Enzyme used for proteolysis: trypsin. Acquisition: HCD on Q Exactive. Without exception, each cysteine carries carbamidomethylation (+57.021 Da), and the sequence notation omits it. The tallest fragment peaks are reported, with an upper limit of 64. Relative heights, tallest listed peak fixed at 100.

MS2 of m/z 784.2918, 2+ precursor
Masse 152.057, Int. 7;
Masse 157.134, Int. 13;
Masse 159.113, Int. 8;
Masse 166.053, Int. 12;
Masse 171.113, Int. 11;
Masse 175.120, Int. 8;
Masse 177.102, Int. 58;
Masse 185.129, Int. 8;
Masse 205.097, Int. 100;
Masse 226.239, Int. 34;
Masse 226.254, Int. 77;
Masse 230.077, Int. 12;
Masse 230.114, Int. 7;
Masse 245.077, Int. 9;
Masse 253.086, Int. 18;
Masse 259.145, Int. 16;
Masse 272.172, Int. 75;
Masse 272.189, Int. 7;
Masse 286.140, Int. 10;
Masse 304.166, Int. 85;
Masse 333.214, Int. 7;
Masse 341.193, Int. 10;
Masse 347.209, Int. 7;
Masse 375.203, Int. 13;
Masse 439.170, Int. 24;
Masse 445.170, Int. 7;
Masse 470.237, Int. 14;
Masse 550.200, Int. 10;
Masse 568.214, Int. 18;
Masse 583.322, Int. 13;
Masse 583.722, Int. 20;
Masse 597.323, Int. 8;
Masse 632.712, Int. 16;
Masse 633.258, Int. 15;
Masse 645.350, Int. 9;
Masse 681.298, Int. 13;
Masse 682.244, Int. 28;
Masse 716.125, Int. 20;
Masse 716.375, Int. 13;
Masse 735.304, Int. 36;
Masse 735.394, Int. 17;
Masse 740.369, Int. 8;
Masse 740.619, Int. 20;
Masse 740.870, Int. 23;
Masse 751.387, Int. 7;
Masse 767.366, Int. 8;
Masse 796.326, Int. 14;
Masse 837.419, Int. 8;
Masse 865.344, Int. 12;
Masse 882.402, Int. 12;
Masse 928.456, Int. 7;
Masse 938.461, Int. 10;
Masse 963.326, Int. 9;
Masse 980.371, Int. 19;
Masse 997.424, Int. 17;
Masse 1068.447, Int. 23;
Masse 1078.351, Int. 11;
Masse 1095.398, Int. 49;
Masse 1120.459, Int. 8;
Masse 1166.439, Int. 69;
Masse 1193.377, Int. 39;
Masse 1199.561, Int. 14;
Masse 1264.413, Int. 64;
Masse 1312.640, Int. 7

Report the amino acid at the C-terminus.
Arginine, i.e. R.

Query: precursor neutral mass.
M = (m/z − 1.00728) × 2 = 1566.569 Da.

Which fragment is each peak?
171.11 = int VA, 175.12 = y1, 177.10 = a2, 205.10 = b2, 272.17 = y2, 286.14 = int VAD, 304.17 = b3, 341.19 = y3-H3PO4, 347.21 = a4, 375.20 = b4, 439.17 = y3, 470.24 = y4-H3PO4, 550.20 = y4-H2O, 568.21 = y4, 583.32 = y5-H3PO4, 583.72 = y10-H3PO4++, 632.71 = y10++, 633.26 = y11-H3PO4++, 681.30 = y5, 682.24 = y11++, 735.30 = parent-H3PO4++, 796.33 = y6, 865.34 = y7-H3PO4, 963.33 = y7, 980.37 = y8-H3PO4, 1078.35 = y8, 1095.40 = y9-H3PO4, 1166.44 = y10-H3PO4, 1193.38 = y9, 1264.41 = y10

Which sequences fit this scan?
GFVADDS(+79.97)DIES(+79.97)PR
ID confidence: 0.99

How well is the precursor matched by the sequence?
Using the theoretical m/z of 784.2893, one obtains an error of +3.2 ppm.

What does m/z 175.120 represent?
m/z: 175.120 | Ion: y1 | Description: the last residue (R), charge 1+

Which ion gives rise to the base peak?
mz=205.097; ion=b2; description=the first 2 residues (GF), charge 1+

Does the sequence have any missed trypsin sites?
Missed sites: 0.